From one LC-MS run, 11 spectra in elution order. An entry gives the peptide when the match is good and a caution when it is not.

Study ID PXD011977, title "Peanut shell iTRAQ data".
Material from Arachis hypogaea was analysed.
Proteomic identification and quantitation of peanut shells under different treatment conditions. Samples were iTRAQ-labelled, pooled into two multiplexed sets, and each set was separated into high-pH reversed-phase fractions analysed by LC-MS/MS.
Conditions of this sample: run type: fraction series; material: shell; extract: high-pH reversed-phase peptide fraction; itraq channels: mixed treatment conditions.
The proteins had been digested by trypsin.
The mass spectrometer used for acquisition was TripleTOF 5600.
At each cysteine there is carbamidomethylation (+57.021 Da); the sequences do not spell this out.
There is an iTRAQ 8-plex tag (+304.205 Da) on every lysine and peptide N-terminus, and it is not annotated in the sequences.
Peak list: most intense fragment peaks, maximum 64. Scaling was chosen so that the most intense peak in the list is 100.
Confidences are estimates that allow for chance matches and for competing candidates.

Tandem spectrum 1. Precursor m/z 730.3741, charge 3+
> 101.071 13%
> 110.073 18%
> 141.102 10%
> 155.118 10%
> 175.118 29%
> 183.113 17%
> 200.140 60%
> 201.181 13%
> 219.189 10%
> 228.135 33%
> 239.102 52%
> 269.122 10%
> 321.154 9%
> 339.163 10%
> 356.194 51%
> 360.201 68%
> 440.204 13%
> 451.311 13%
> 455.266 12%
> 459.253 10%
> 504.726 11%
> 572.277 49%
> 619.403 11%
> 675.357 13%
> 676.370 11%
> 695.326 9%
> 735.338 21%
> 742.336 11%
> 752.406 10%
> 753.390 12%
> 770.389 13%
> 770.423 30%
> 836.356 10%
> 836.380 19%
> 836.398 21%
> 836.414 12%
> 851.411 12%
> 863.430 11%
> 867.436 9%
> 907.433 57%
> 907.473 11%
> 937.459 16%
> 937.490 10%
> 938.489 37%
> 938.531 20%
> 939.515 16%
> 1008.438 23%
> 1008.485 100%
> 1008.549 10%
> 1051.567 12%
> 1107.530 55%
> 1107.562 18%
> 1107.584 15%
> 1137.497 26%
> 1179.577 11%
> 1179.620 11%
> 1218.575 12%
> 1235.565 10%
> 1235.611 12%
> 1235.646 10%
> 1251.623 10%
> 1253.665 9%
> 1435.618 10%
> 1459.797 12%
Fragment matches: y1 +R 175.118, y8 770.423, y10 +PA 938.489, b3 +EIE 676.370, b10 1251.623, y8-H2O 752.406, y8-NH3 753.390
Best hit: EIESTASSAAPAPAASPTAR
Certainty: 60%

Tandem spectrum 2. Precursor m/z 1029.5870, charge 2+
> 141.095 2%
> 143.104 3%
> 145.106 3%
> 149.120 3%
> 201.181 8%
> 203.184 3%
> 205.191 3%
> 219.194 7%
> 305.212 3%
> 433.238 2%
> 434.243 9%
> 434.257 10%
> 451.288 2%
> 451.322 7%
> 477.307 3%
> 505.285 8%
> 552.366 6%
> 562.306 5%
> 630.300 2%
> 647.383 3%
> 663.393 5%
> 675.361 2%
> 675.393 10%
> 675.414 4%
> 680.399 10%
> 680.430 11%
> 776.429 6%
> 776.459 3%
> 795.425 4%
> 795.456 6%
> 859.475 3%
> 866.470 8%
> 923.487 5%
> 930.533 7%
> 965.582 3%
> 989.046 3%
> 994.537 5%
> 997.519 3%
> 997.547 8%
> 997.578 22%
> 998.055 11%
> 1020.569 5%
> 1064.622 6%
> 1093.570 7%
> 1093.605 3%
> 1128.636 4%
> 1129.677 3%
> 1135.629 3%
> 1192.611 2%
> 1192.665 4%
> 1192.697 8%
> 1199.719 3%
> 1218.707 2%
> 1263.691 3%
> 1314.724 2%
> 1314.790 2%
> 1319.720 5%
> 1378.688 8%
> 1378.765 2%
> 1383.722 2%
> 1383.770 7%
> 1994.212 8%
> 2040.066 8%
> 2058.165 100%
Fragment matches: y1 +K 451.322, y2 +T 552.366, y3 +Q 680.430, y4 +D 795.456, y7 +VVA 1064.622, y10 +TM[+15.9949]A 1383.722, b1 +E 434.257, b2 +A 505.285, b3 +G 562.306, b4 +I 675.393, b5 +T 776.459, b6 +M[+15.9949] 923.487, b7 +A 994.537, b8 +V 1093.570, b9 +V 1192.665, b10 +A 1263.691, y3-NH3 663.393, y9-CH4SO 1218.707, b11-CH4SO 1314.724, precursor-CH4SO++ 997.578, precursor-H2O++ 1020.569, intact tag 305.212
Best hit: EAGITM[+15.9949]AVVADQTK
Certainty: 99%
Theoretical neutral mass: 2057.1288 Da | Mass error: +14.9 ppm | Order taken from the database: none

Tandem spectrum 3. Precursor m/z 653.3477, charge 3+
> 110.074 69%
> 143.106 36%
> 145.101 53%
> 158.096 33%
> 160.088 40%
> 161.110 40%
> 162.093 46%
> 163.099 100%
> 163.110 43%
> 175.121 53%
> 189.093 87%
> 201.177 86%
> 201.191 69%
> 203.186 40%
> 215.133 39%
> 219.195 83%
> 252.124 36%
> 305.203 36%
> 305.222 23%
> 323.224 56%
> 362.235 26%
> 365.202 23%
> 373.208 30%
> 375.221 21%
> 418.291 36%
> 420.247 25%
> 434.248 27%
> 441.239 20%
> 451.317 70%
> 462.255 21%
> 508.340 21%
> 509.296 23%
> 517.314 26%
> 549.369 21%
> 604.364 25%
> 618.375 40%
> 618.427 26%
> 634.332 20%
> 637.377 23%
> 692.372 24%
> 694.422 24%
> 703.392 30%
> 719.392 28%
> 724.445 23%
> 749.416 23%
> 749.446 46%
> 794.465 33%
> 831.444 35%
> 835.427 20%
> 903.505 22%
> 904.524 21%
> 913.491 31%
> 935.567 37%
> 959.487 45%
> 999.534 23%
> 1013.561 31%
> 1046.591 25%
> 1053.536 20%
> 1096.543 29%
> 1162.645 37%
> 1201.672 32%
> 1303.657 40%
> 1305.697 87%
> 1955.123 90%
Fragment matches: y1 +R 175.121, y4 +QIT 517.314, y7 +QGE 831.444, y8 +Q 959.487, y9 +H 1096.543, b4 749.446, y1-NH3 158.096, Imm-H 110.074
Best hit: TLVMLHQQGEQITR
Certainty: 80%
Competing matches: GIEDQDNINFGK (prob. 10%)
Different peptides fit this precursor.

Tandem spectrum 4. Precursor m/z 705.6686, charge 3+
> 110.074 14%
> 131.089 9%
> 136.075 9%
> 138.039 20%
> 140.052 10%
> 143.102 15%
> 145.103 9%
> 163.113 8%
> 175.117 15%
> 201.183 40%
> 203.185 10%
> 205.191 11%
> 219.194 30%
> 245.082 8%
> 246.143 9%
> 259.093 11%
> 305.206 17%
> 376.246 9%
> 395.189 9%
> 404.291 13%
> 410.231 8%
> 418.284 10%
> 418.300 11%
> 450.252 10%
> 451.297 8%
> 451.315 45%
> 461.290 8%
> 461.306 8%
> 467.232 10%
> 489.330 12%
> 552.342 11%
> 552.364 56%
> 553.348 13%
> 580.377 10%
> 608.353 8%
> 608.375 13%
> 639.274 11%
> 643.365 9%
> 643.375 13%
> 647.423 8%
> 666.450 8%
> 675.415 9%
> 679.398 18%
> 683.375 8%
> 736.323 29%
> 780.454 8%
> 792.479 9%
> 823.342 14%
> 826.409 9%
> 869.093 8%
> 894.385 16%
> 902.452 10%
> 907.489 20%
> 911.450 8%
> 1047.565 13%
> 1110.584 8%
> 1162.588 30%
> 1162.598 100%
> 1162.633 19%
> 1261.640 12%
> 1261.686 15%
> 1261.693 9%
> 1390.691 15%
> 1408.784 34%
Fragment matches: y1 +R 175.117, y3 +EY 467.232, y5 +GD 639.274, y6 +P 736.323, y7 +S 823.342, y8 +A 894.385, b2 +VG 461.306, b3 +F 608.375, b4 +A 679.398, b5 +L 792.479, a3 580.377, Imm-Y 136.075
Best hit: VGFALDEGQASPGDEYR
Certainty: 99%
Theoretical neutral mass: 2114.0223 Da | Mass error: -18.1 ppm | Order taken from the database: V1-G2, D6-Q9, G13-D14, E15-Y16

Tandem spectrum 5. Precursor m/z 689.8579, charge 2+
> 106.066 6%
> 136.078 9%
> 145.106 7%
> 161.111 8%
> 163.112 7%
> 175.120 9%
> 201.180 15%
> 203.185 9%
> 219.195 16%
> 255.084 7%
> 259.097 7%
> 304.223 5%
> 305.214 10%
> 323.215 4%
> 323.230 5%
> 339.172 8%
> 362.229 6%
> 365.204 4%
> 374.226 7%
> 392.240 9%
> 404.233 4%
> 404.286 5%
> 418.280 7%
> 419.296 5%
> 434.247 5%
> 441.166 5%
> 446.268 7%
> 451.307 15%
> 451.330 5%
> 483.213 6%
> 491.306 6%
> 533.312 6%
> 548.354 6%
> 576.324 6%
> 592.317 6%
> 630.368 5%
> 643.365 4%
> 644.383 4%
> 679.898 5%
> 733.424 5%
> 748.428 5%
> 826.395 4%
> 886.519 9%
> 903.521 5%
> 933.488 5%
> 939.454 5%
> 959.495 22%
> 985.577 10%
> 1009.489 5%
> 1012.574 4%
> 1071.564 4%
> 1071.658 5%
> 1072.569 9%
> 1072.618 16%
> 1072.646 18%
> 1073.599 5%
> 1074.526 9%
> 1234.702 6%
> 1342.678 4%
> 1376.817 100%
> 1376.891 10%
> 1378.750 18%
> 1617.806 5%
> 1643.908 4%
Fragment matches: y1 +R 175.120, y4 +AIS 446.268, b1 +V 404.286, b3 +GD 576.324, b6 +LED 933.488, precursor 1378.750, intact tag 305.214
Best hit: VGDLEDAISR
Certainty: 90%
Theoretical neutral mass: 1377.7407 Da | Mass error: -28.6 ppm | Protein match: AAA+ ATPase domain-containing protein (Ahy_A09g044176, A0A445BJM4) | Order taken from the database: G2-D3, L4-D6, A7-S9

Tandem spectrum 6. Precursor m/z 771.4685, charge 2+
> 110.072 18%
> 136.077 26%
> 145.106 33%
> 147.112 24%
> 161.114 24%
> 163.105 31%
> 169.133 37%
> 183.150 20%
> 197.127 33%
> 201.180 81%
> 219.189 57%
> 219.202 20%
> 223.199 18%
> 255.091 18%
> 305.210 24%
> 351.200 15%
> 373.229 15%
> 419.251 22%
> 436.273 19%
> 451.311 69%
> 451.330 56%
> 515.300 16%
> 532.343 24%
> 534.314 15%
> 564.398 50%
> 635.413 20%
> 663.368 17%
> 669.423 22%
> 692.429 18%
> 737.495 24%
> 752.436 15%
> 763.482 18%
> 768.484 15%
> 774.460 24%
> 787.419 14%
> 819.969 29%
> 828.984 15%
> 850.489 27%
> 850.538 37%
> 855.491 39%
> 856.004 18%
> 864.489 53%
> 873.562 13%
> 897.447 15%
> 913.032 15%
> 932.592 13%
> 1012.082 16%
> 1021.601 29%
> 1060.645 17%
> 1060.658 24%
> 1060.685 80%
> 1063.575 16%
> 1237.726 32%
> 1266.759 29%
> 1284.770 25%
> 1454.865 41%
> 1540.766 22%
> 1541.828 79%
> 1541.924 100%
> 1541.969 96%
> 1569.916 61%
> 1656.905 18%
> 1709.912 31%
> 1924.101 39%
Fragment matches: y1 +K 451.311, y3 +FA 669.423, y4 +V 768.484, b1 +N 419.251, b2 +L 532.343, b4 +IE 774.460, b2-NH3 515.300, intact tag 305.210
Best hit: NLIEVFAK
Certainty: 90%
Theoretical neutral mass: 1540.9438 Da | Mass error: -13.9 ppm | Order taken from the database: I3-E4, F6-A7

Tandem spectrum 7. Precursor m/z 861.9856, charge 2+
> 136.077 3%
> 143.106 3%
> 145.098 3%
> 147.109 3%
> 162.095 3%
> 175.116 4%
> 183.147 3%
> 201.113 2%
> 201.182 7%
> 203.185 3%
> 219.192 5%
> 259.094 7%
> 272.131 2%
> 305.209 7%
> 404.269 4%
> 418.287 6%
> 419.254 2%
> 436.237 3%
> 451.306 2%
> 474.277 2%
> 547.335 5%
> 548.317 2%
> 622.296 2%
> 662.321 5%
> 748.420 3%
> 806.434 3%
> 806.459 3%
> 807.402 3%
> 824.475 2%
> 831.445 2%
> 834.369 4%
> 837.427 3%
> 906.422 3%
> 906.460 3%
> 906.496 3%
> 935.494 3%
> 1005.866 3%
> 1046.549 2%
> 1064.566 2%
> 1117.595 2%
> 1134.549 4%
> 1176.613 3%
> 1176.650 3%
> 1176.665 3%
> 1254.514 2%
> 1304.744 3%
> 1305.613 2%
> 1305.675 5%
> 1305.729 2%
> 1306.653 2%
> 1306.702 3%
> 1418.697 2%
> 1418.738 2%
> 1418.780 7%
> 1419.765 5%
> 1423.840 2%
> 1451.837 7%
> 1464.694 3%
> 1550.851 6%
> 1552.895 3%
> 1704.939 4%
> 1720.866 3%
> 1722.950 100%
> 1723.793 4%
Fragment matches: y1 +R 175.116, y3 +FN 436.237, y7 806.459, y8 +E 935.494, y10 +LQ 1176.650, y11 +E 1305.675, b2 +LE 547.335, y2-NH3 272.131
Best hit: LELQEGISLFNR
Certainty: 90%
Theoretical neutral mass: 1721.9619 Da | Mass error: -3.0 ppm | Order taken from the database: L3-Q4, G6-L9, F10-N11

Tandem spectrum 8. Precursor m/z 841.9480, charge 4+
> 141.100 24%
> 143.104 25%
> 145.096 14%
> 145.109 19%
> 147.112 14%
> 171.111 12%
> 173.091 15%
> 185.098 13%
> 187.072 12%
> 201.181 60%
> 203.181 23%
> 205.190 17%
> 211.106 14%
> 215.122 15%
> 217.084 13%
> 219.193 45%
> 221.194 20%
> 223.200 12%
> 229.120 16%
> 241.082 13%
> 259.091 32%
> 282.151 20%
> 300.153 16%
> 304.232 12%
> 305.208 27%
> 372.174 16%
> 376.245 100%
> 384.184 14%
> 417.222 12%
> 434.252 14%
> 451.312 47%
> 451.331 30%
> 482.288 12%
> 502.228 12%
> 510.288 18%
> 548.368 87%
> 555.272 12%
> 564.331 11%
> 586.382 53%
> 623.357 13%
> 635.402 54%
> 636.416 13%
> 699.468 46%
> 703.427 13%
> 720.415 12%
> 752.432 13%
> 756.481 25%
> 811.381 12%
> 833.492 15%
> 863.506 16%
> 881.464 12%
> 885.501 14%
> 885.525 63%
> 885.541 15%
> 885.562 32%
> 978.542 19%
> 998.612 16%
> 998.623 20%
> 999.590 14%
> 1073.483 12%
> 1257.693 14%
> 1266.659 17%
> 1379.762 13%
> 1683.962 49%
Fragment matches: y1 +K 451.312, y2 +P 548.368, y3 +S 635.402, y5 +EV 863.506, y6 +D 978.542, b1 +A 376.245, b3 +PL 586.382, b4 +I 699.468, b5 +G 756.481, b6 +E 885.541, b7 +I 998.623, internal IGE 300.153, internal EIE 372.174, internal PLIGE 510.288, intact tag 305.208
Best hit: APLIGEIEEVDATATAPTTTTDEVSPK
Certainty: 90%
Theoretical neutral mass: 3363.7758 Da | Mass error: -3.8 ppm | Protein match: Uncharacterized protein (Ahy_B09g099268, A0A444XTH0) | Order taken from the database: P2-L3, E8-T21, E23-V24

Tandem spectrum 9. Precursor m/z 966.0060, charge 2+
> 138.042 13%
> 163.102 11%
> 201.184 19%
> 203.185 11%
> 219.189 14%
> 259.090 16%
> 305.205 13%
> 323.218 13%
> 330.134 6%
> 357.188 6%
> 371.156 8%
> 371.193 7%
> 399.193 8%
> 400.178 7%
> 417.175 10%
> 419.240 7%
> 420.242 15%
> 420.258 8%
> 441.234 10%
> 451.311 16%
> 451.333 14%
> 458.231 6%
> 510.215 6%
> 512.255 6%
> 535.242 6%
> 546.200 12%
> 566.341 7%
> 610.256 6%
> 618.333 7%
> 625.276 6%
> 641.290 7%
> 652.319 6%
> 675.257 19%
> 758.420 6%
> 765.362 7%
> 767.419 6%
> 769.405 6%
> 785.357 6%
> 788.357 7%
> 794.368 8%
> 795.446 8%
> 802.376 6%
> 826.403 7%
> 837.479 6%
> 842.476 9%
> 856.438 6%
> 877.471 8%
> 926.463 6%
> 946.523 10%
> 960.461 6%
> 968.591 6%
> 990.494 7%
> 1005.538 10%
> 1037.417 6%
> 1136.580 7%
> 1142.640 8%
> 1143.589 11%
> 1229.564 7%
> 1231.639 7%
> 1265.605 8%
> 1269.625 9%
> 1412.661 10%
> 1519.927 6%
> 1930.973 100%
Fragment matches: y7 842.476, y8 +Y 1005.538, y9 +M 1136.580, b1 +D 420.242, b5 926.463
Best hit: DVFEMYLQEISPR
Certainty: 90%
Theoretical neutral mass: 1929.9813 Da | Mass error: +8.4 ppm | Order taken from the database: V2-E4, L7-R13

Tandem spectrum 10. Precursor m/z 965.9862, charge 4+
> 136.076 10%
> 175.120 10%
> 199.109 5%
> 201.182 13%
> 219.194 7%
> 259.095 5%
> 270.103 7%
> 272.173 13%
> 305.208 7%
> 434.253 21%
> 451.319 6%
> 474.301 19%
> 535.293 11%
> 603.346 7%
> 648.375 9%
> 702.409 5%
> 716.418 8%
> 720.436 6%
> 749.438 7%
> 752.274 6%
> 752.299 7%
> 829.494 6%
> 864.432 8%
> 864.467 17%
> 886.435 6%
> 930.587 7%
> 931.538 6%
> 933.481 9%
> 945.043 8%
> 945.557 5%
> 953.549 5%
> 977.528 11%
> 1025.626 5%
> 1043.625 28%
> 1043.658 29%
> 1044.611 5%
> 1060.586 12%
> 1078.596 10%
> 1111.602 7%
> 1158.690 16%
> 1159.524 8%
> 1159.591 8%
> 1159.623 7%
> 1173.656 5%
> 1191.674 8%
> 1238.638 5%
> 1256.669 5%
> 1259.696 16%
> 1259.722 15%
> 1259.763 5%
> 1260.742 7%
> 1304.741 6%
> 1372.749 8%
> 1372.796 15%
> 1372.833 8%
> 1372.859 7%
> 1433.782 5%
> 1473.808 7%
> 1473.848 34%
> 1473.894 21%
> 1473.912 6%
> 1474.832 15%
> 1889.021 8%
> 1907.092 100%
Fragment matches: y1 +R 175.120, y2 +P 272.173, y9 933.481, y11 +PE 1159.591, b7 1111.602, b4-H2O 702.409, b9-NH3 1238.638, Imm-Y 136.076
Best hit: QSLSYLDGSLPGDYGFDPLGLSDPEGTGGFIEPR
Certainty: 60%

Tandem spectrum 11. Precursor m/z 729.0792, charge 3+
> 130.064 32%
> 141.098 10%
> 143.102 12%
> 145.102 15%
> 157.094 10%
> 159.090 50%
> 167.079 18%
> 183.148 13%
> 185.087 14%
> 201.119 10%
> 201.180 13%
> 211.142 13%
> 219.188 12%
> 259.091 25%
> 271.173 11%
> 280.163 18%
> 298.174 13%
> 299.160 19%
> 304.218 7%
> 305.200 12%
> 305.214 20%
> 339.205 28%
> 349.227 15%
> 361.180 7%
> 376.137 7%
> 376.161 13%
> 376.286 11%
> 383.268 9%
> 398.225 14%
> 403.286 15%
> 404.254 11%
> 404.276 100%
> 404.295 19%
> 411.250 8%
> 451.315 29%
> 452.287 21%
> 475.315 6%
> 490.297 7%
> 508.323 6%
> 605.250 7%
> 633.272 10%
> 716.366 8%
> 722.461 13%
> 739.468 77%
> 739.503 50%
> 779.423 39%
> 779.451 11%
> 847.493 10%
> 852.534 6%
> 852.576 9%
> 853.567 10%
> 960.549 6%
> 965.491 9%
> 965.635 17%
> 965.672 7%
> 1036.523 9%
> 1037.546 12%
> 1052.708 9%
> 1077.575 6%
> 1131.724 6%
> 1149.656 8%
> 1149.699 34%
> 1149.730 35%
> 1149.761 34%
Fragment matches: y6 739.468, y7 +L 852.576, y8 +I 965.635, y10 +PS 1149.730, b1 +V 404.276, b4 +PYD 779.423, b5 +W 965.491, b6 +A 1036.523, y2-NH3 271.173, y6-NH3 722.461, y10-H2O 1131.724, a1 376.286, internal PSI-H2O 280.163, internal PSI 298.174, Imm-W 159.090
Best hit: VPYDWAPSILPIQILR
Certainty: 90%
Theoretical neutral mass: 2184.2614 Da | Mass error: -20.8 ppm | Order taken from the database: P2-D4, P7-S8, P11-R16